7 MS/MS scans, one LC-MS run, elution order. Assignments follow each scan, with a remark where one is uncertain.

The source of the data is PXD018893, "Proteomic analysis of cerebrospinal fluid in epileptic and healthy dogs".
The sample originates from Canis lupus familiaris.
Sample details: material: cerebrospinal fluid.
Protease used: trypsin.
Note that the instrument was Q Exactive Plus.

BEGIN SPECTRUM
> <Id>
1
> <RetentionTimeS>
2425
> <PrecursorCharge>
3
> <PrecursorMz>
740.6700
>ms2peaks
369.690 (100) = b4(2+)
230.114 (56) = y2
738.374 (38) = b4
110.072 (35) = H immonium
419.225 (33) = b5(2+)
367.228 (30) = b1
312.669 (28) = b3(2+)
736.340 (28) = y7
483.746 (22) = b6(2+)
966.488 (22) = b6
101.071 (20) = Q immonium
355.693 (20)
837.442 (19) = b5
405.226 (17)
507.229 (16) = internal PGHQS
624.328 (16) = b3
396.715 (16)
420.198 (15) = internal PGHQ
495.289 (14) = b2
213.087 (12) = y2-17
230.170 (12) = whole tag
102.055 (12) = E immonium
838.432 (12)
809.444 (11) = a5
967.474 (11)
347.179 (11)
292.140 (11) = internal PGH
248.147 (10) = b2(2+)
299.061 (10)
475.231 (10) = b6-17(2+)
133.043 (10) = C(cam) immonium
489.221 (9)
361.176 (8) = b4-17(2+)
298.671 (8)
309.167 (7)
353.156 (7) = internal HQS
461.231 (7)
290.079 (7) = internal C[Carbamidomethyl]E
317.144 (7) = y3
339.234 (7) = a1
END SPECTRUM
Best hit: [TMT6plex]-HQENVEQTC[Carbamidomethyl]EPGHQSPN, 0.99
Modifications: a TMT 6/10/11-plex tag on the N-terminus and carbamidomethylation on C9; Calculated monoisotopic mass: 2218.9864 Da; Backbone bonds with an ion: 9 of 16; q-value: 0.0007

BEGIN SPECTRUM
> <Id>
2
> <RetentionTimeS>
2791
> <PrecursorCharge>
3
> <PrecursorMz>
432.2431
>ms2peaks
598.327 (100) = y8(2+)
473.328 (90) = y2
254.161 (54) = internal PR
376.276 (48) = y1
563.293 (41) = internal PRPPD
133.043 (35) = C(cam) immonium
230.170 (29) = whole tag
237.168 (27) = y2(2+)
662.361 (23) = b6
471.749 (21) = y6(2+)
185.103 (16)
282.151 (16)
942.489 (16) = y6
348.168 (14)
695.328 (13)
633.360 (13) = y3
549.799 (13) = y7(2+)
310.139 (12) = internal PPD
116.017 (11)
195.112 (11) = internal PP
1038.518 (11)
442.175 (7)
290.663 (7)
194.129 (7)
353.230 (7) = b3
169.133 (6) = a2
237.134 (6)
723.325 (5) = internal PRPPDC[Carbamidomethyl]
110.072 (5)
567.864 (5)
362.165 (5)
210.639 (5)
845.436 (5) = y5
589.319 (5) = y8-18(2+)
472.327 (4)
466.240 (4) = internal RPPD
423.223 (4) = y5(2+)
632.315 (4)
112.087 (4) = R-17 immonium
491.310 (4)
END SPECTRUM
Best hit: VPRPPDC[Carbamidomethyl]PK[TMT6plex], 0.99
Modifications: carbamidomethylation on C7 and a TMT 6/10/11-plex tag on K9; Calculated monoisotopic mass: 1293.7066 Da; Backbone bonds with an ion: 7 of 8; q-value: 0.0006

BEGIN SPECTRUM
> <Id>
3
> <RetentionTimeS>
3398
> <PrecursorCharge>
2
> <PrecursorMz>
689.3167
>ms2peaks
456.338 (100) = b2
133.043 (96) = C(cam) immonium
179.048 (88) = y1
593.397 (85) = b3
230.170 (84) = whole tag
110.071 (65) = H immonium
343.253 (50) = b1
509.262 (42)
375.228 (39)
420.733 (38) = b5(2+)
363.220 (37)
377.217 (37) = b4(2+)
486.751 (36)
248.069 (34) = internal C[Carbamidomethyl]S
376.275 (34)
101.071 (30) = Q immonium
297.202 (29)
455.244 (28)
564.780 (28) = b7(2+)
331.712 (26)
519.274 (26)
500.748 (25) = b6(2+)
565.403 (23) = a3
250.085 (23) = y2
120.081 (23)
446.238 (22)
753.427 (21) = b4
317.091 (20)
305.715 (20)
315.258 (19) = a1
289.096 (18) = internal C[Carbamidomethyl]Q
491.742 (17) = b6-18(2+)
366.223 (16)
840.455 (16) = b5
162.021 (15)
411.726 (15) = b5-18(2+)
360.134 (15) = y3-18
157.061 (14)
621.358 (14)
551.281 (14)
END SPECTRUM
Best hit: [TMT6plex]-ILHC[Carbamidomethyl]SC[Carbamidomethyl]QAC[Carbamidomethyl], 0.99
Modifications: a TMT 6/10/11-plex tag on the N-terminus, carbamidomethylation on C4, carbamidomethylation on C6 and carbamidomethylation on C9; Calculated monoisotopic mass: 1376.6202 Da; Backbone bonds with an ion: 8 of 8; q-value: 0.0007

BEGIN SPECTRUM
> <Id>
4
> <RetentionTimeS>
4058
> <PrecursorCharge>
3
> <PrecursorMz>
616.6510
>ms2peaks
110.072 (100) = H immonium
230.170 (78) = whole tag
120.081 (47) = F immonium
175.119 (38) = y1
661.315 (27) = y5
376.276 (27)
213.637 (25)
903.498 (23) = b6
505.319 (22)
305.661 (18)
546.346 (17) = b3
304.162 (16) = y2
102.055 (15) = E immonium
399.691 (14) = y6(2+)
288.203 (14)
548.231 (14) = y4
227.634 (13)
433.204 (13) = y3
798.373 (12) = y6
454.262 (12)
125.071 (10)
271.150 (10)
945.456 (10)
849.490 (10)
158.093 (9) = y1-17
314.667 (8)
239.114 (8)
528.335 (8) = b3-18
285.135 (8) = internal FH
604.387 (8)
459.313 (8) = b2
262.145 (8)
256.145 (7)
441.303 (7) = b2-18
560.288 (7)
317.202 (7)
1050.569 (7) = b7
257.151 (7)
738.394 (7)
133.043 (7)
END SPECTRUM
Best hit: [TMT6plex]-KTSLEDFHLDEER, 0.55; or K[TMT6plex]TSLEDFHLDEER, 0.45
Protein: Serpin family F member 1 (SERPINF1, A0A8C0PWC9); Species: Canis lupus

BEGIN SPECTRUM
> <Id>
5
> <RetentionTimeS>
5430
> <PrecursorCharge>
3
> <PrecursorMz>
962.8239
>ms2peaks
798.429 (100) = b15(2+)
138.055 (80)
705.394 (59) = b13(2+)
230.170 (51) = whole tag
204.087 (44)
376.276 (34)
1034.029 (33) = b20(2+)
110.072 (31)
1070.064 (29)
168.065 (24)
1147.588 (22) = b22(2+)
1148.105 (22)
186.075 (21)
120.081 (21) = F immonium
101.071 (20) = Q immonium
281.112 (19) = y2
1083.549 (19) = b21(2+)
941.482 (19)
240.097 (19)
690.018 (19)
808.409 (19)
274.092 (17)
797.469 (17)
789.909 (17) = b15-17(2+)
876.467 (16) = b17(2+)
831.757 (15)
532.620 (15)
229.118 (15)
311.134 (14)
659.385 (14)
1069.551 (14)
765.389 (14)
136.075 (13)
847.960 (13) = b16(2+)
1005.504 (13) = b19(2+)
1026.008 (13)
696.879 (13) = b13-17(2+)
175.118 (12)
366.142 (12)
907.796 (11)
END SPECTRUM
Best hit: [TMT6plex]-RGSRPGAVGGAVDADVGEEGVQQALDF, 0.90
Modifications: a TMT 6/10/11-plex tag on the N-terminus; Calculated monoisotopic mass: 2885.4471 Da; Backbone bonds with an ion: 9 of 26; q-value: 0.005

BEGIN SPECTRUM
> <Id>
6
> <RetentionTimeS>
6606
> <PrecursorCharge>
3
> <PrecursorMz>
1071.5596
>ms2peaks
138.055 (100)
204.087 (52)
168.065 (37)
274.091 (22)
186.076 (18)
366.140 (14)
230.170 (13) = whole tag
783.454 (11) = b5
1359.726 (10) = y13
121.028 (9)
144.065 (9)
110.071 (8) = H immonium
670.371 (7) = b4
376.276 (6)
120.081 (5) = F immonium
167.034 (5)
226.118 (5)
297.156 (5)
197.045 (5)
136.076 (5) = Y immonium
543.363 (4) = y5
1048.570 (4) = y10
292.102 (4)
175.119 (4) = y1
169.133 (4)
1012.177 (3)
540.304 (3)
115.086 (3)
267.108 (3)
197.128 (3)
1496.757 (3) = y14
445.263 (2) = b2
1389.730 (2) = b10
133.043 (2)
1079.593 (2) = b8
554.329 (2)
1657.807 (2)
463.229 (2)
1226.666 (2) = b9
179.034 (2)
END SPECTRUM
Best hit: [TMT6plex]-QSPQLPQAFYPVEHPVDVSFGDILAAR at M+2, 0.90
Modifications: a TMT 6/10/11-plex tag on the N-terminus; Calculated monoisotopic mass: 3209.6712 Da; Backbone bonds with an ion: 11 of 26; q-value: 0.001; Protein: Peptidylglycine alpha-amidating monooxygenase (PAM, A0A8C0N7U8); Species: Canis lupus

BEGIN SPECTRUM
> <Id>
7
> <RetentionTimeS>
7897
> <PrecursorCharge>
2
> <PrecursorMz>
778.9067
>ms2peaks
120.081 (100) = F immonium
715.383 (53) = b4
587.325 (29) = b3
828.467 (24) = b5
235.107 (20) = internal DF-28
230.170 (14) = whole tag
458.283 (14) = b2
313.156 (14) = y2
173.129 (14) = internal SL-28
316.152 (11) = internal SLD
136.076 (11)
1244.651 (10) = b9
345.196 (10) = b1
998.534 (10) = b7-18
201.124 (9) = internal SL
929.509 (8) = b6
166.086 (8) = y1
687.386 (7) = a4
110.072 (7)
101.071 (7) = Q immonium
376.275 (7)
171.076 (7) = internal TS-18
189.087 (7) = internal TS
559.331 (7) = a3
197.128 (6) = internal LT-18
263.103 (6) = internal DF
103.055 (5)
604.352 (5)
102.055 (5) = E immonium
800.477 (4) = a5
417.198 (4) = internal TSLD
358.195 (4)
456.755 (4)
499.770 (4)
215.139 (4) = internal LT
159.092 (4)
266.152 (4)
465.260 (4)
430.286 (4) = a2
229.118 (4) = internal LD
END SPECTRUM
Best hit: [TMT6plex]-DIEQLTSLDFF, 0.99
Modifications: a TMT 6/10/11-plex tag on the N-terminus; Calculated monoisotopic mass: 1555.7973 Da; Backbone bonds with an ion: 8 of 10; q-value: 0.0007; Protein: Autotaxin (ENPP2, A0A8C0YTW1); Species: Canis lupus